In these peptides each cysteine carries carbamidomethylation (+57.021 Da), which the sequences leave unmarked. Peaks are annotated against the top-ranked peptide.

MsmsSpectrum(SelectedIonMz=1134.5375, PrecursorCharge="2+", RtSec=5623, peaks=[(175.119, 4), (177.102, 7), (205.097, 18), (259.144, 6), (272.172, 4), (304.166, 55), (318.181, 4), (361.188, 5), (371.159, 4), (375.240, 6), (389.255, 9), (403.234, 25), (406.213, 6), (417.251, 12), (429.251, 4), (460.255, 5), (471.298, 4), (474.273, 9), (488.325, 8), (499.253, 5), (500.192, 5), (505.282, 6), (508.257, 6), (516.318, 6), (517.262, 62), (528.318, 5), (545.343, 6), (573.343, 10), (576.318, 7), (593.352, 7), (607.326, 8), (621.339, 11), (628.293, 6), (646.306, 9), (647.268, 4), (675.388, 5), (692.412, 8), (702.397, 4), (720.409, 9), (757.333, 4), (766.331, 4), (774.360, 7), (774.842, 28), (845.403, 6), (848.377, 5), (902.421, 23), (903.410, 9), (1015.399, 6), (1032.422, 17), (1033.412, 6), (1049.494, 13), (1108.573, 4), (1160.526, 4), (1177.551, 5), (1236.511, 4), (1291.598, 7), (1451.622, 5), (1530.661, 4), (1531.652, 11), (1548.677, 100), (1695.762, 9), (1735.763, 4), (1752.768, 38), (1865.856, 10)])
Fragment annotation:
517.262: y5
646.306: y6 +E
774.360: y7 +Q
845.403: y8 +A
902.421: y9 +G
1049.494: y10 +F
1177.551: y11 +Q
1291.598: y12 +N
1451.622: y13 +C
1548.677: y14 +P
774.842: y14^2
848.377: y15^2 +F
1752.768: y16 +G
1865.856: y17 +L
205.097: b2 +GF
304.166: b3 +V
403.234: b4 +V
516.318: b5 +L
573.343: b6 +G
720.409: b7 +F
499.253: y5-H2O
628.293: y6-H2O
757.333: y7-NH3
1160.526: y11-NH3
1530.661: y14-H2O
1531.652: y14-NH3
766.331: y14-NH3^2
702.397: b7-H2O
177.102: a2
375.240: a4
488.325: a5
545.343: a6
692.412: a7
318.181: internal LGF
371.159: internal EPGS
417.251: internal VLGF
500.192: internal PCNQ
Leading candidate: GFVVLGFPCNQFGAQEPGSEK [0.99]
PTMs: only the fixed ones; Chemical formula: C102H150N26O31S; Calculated mass: 2267.0681 Da; Precursor error: -3.4 ppm; Share of listed intensity explained: 76%; Backbone bonds with an ion: 15 of 20; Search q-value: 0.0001

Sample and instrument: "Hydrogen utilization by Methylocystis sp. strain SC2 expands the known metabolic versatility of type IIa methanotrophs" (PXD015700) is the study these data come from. This one is from Methylocystis hydrogenophila. Conditions of this sample: strain: SC2; material: cells. Enzyme used for proteolysis: trypsin. The data come from Q Exactive.